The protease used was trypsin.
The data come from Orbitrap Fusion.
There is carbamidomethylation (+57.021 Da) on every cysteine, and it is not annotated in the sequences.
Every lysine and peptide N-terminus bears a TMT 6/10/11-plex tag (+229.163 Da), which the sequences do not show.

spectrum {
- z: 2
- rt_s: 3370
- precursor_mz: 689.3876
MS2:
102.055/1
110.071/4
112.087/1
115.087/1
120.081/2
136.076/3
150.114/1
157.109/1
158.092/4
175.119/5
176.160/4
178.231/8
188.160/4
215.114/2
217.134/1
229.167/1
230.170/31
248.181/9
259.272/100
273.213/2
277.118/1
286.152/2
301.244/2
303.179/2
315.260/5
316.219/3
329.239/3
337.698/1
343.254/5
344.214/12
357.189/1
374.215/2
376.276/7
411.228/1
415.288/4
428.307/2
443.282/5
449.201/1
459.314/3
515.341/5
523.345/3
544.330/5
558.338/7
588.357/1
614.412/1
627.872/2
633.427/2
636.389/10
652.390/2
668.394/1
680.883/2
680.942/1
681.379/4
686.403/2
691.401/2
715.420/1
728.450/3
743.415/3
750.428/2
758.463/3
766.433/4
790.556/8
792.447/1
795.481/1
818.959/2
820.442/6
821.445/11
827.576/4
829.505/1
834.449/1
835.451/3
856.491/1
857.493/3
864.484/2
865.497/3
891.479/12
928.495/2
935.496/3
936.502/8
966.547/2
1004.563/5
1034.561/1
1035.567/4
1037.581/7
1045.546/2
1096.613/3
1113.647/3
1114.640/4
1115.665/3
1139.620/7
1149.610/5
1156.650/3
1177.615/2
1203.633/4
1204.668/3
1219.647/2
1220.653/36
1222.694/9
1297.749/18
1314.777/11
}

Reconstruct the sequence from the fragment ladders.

The neutral mass is 1376.761 Da for the 2+ precursor at m/z 689.3876.

Reading from the C-terminal end, the y series starts at water plus a proton (19.018):
y1 175.119: +156.101 = R
y? 303.179: +128.060 = maybe Q, or A + G; order not shown
y? 374.215: +71.036 = A
y? 558.338: +184.123 = maybe A + L/I; order not shown
y? 834.449: +276.111 = maybe E + F; order not shown
y? 935.496: +101.047 = T
y? 1034.561: +99.065 = V
From the last y ion up to MH+: 343.21 = N with the terminal +229.16

b ions in order from the N-terminus, measured from a proton (1.007):
b1 344.214: +343.207 = N with the terminal +229.16
b2 443.282: +99.068 = V
b3 544.330: +101.048 = T
b4 691.401: +147.071 = F
b5 820.442: +129.041 = E
b6 891.479: +71.037 = A
b7 1004.563: +113.084 = L/I

From these steps alone: NVTFEALA{128.060}R. L is written for L/I.

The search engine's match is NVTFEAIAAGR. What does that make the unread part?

128.060 Da is AG, whose residues add up to 128.059.
Whole peptide: calculated 1376.762 Da, measured 1376.761.

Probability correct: 0.99
Assignments: 230.17 = whole tag; 891.48 = b6+; 344.21 = b1+; 558.34 = y6+; 820.44 = b5+; 443.28 = b2+; 175.12 = y1+; 544.33 = b3+; 1004.56 = b7+; 415.29 = a2+; 158.09 = y1-NH3+; 316.22 = a1+; 935.50 = y9+; 691.40 = b4+; 374.22 = y4+; 120.08 = immonium F; 286.15 = y3-NH3+; 303.18 = y3+; 215.11 = y2-NH3+; 102.06 = immonium E; 792.45 = a5+; 1034.56 = y10+; 157.11 = y1-H2O+; 357.19 = y4-NH3+; 112.09 = immonium R-NH3; 834.45 = y8+